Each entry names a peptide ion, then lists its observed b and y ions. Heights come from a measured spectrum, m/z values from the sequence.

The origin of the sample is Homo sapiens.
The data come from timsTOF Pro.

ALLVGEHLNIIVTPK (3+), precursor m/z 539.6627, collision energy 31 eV
610.854 <100> y11^2
444.282 <67> y4
244.166 <66> y2
660.388 <59> y12^2
345.213 <26> y3
784.493 <24> y7
1173.699 <6> b11

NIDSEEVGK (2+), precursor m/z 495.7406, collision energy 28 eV
648.320 <100> y6
763.347 <82> y7
561.288 <25> y5
204.134 <15> y2
876.431 <13> y8
432.245 <12> y4
303.203 <12> y3
559.236 <11> b5
343.161 <10> b3
430.193 <9> b4
228.134 <7> b2
787.347 <6> b7
688.278 <5> b6

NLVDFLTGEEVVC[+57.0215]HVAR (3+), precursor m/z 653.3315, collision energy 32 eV
685.348 <100> y12^2
578.282 <86> y10^2
865.930 <45> y15^2
702.382 <44> b6
922.472 <44> y16^2
321.661 <43> y5^2
758.882 <41> y13^2
840.451 <38> y7
642.314 <37> y5
741.382 <36> y6
1256.605 <26> y11
482.283 <24> y4
628.806 <24> y11^2
1155.557 <24> y10
442.230 <23> b4
816.396 <18> y14^2
969.493 <18> y8

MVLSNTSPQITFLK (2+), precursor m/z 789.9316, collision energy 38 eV
231.116 <100> b2
260.197 <76> y2
431.232 <75> b4
545.275 <71> b5
933.540 <70> y8
1148.631 <69> y10
733.355 <67> b7
508.313 <61> y4
621.397 <61> y5
846.508 <51> y7
1348.747 <50> y12
1235.663 <45> y11
646.323 <39> b6
1034.588 <34> y9

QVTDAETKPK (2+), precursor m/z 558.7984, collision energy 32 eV
889.463 <100> y8
673.388 <65> y6
788.415 <54> y7
644.289 <46> b6
228.134 <41> b2
473.308 <40> y4
988.531 <34> y9
444.209 <33> b4
372.261 <27> y3
745.336 <27> b7
515.246 <24> b5
602.351 <24> y5
873.431 <12> b8
329.182 <9> b3

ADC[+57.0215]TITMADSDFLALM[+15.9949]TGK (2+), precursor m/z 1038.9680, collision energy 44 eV
662.281 <100> b6
864.359 <94> b8
636.339 <81> y6
1415.655 <70> y13
452.217 <63> y4
1213.577 <58> y11
565.301 <54> y5
793.322 <54> b7
979.386 <53> b9
448.150 <47> b4
1284.614 <43> y12
561.234 <26> b5
749.423 <24> y7